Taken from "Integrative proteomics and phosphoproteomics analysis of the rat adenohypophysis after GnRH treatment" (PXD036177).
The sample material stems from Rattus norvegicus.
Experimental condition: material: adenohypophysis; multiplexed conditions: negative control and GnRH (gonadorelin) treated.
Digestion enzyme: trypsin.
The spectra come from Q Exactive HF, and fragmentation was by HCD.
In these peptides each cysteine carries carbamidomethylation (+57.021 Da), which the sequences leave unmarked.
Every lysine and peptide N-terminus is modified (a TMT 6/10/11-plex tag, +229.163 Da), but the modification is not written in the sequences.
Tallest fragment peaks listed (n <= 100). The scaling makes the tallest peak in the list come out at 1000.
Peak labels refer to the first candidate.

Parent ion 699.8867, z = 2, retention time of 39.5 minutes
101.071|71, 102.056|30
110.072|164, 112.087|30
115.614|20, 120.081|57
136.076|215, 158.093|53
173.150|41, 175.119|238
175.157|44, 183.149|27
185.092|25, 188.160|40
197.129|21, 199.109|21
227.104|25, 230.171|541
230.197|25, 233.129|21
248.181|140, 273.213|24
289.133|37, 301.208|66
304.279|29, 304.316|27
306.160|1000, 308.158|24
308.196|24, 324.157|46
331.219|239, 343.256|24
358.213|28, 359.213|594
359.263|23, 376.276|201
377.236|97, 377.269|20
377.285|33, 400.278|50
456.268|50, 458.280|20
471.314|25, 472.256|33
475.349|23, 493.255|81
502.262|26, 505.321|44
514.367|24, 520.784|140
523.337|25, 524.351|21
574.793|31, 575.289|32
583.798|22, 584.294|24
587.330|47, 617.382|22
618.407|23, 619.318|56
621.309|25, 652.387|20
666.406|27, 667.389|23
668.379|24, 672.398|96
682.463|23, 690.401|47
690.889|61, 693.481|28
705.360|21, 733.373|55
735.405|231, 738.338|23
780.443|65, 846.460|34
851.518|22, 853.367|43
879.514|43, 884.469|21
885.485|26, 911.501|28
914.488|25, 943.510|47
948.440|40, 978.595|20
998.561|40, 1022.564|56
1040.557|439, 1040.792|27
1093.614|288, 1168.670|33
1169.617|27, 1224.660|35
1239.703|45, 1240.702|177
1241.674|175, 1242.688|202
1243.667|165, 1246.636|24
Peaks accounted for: 175.12 [y1 +R], 306.16 [y2 +M], 619.32 [y5 +VVD], 733.37 [y7 +GG], 846.46 [y8 +L], 943.51 [y9 +P], 472.26 [y9^2], 1040.56 [y10 +P], 520.78 [y10^2], 359.21 [b1 +E], 456.27 [b2 +P], 666.41 [b4 +PL], 780.44 [b6 +GG], 879.51 [b7 +V], 978.60 [b8 +V], 1093.61 [b9 +D], 1224.66 [b10 +M], 158.09 [y1-NH3], 289.13 [y2-NH3], 1022.56 [y10-H2O], 331.22 [a1], 851.52 [a7], 690.89 [p-H2O^2], 308.20 [internal-PPL], 102.06 [imm E], 112.09 [imm R-NH3], 230.17 [whole tag]
Top hit: EPPLGGVVDMR (very strong, 99%)
Modified residues: only the fixed ones; Elemental formula: C58[13C]4H104N15[15N]O18S; Calculated mass: 1397.7540 Da; Mass error: +3.5 ppm; Share of listed intensity explained: 53%; Bond coverage: 9 of 10; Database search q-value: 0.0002; Protein: SHC-transforming protein 1 (Shc1, Q5M824); Organism: Rattus norvegicus; Measured neutral mass: 1397.759 Da